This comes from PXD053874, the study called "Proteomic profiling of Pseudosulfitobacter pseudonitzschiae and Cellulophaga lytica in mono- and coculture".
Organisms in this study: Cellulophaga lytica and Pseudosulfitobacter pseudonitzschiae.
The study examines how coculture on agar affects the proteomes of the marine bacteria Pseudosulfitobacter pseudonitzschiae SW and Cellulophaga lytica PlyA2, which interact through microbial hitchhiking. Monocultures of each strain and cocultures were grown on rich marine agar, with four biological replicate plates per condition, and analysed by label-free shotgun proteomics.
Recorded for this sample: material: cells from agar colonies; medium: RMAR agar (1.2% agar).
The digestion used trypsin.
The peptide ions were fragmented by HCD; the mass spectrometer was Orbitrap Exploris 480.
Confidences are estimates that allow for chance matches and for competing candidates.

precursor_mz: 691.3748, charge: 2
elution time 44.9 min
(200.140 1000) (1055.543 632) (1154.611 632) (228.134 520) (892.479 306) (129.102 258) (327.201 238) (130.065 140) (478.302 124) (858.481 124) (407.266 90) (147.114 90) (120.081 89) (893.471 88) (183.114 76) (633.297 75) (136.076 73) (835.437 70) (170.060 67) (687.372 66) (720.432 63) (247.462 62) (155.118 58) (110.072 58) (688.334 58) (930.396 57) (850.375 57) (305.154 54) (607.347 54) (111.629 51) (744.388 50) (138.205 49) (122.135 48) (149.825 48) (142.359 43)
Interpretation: NIVYGDLEAFLK
Match confidence: 99%
Modified residues: none | Elemental formula: C65H100N14O19 | Monoisotopic mass: 1380.7289 Da | Matched intensity: 75% | Protein match: tRNA/rRNA methyltransferase (SpoU) (Celly_0648, F0RB81) | Residues: 152-163 | Observed mass: 1380.735 Da | Peptide ends: one end was not made by the enzyme | Residues the ladder does not order: N1-I2, G5-D6, F10-L11
Explained peaks:
120.081,imm F
129.102,y1-H2O
136.076,imm Y
147.114,y1
200.140,a2
228.134,b2
327.201,b3
407.266,y3
478.302,y4
607.347,y5
720.432,y6
892.479,y8
1055.543,y9
1154.611,y10